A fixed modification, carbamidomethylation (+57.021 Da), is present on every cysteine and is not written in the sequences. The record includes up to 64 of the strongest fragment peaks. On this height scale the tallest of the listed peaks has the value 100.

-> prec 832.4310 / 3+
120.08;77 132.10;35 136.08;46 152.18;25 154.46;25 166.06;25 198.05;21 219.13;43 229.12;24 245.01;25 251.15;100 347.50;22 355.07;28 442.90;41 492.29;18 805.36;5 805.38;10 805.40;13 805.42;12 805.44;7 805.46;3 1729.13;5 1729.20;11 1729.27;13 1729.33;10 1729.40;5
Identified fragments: y1 132.10, y2 219.13, b2 251.15, b5 492.29
Possible peptides:
  LHAGIEEKEMLLEDLEQALNSL (about even, 60%)
Observed mass: 2494.271 Da

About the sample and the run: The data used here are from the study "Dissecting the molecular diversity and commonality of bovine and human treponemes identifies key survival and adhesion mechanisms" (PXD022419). Experimental condition: material: cell pellet. Digestion of the proteins employed trypsin. Mass spectrometer used: Q Exactive.